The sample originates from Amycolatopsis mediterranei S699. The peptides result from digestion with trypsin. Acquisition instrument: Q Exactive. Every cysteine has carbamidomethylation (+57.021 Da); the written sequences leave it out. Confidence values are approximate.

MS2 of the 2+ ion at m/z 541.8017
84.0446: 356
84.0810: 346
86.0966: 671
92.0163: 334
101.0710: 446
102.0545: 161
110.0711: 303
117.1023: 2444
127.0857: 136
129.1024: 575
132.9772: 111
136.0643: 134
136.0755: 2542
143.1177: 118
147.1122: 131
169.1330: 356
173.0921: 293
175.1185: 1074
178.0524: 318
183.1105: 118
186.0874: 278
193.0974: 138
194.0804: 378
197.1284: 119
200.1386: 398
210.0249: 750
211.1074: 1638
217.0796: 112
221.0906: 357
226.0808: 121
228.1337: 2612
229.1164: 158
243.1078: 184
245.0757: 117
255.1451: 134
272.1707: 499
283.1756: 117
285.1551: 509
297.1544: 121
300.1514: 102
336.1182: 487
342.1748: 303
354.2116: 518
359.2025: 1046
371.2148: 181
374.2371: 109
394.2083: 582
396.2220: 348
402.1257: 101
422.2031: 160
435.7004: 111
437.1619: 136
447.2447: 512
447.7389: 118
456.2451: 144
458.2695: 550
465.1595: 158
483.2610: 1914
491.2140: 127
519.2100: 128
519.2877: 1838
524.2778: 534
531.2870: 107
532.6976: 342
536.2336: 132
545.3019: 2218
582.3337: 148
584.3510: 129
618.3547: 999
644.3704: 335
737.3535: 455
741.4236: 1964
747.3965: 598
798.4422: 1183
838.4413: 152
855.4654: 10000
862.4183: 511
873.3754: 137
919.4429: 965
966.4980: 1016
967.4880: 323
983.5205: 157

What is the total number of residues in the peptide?
Residues: 11.

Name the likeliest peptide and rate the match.
VQGGPVSVSPR
Conf.: 99%

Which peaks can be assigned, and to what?
- 175.12: y1
- 272.17: y2
- 359.20: y3
- 458.27: y4
- 545.30: y5
- 644.37: y6
- 741.42: y7
- 371.21: y7^2
- 798.44: y8
- 855.47: y9
- 983.52: y10
- 228.13: b2
- 285.16: b3
- 342.17: b4
- 255.15: y2-NH3
- 838.44: y9-NH3
- 966.50: y10-NH3
- 483.26: y10-H2O^2
- 211.11: b2-NH3
- 422.20: b5-NH3
- 200.14: a2
- 169.13: int(PV-CO)
- 186.09: int(QG)
- 197.13: int(PV)
- 243.11: int(QGG)
- 84.04: imm(Q-NH3)
- 101.07: imm(Q)
Another precursor seems to contribute: YGDEVASSVR/2 at m/z 541.76, with b2 221.09, b3 336.12, b4 465.16, y5 519.29, y6 618.35, y7 747.40, y8 862.42, y9 919.44